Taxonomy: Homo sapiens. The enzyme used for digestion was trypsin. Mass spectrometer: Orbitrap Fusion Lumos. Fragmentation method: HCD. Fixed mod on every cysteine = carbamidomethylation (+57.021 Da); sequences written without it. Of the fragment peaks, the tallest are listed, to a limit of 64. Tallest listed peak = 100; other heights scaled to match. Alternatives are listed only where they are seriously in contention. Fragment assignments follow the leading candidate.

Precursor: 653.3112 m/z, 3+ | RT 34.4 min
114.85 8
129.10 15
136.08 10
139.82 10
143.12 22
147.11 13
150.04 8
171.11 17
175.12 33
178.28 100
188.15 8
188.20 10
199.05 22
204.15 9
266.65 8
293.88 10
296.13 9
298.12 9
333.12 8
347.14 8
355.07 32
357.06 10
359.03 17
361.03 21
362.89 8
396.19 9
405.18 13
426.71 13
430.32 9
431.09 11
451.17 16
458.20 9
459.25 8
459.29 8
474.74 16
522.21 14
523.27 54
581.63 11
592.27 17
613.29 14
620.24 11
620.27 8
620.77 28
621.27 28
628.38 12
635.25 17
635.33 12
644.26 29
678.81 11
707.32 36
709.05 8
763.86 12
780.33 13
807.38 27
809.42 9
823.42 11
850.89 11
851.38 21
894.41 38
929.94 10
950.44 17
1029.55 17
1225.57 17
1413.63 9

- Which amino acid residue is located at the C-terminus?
  Arginine, i.e. R.

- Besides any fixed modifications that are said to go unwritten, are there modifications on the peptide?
  No, there is none to report.

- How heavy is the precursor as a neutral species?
  1956.912 Da; that is (m/z − 1.00728) times 3.

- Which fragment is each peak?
  175.12,y1 +R
1225.57,y11
613.29,y11++
678.81,y12++ +M
1413.63,y13 +G
707.32,y13++
763.86,y14++ +L
807.38,y15++ +S
850.89,y16++ +S
894.41,y17++ +S
929.94,y18++ +A
171.11,b2 +VA
143.12,a2

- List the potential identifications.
  VASSSLGMGPQHAMQTAER
Estimated confidence: high